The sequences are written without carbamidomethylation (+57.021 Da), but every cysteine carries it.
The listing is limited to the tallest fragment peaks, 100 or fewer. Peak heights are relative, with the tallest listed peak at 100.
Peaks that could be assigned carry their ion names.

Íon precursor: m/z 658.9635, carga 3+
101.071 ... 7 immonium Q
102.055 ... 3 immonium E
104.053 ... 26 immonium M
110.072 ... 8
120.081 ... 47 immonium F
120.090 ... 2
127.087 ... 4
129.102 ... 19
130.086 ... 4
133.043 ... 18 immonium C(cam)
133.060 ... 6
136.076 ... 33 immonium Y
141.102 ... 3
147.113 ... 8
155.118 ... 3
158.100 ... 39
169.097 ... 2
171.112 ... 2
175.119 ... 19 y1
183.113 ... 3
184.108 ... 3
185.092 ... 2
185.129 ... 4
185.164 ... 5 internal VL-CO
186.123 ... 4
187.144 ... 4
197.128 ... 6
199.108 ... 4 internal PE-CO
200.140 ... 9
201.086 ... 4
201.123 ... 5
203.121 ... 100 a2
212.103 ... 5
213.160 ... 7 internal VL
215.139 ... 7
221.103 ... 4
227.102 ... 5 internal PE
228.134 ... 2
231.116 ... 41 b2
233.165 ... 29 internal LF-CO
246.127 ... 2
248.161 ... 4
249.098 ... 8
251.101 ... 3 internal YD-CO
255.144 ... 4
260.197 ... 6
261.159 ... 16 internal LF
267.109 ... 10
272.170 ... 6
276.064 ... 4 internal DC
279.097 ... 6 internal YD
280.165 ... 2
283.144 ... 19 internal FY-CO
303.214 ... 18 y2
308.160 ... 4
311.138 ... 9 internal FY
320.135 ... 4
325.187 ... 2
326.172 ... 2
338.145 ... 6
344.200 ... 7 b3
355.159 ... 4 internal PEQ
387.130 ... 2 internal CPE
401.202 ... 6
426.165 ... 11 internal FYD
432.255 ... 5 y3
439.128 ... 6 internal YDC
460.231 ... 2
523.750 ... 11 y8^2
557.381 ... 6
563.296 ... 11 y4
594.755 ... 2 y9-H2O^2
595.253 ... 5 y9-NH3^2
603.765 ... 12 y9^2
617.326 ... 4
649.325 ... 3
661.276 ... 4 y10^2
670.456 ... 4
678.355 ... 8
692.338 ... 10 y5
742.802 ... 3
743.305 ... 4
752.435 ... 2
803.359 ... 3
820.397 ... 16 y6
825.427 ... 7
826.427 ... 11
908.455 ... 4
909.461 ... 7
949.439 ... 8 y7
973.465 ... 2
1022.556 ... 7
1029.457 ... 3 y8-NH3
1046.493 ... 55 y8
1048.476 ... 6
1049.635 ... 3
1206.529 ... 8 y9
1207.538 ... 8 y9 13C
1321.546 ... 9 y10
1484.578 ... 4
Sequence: MVLFYDCPEQEMEKR
Est. probability: 99%
Alternative assignments: n/a
Mods: only the fixed ones
Precursor mass error: +0.1 ppm
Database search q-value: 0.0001
Order not shown by the fragments: M1-V2, F4-Y5

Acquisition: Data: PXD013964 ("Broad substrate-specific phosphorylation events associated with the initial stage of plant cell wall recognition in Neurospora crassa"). Organism(s): Neurospora crassa. The sample: strain: FGSC 2489; genotype: wild type; medium: Vogel's salts, pre-grown on 2% sucrose; treatment: glucomannodextrins; dose: 2 mM; time: 2 minute. Digest: trypsin. Note that the instrument was Q Exactive.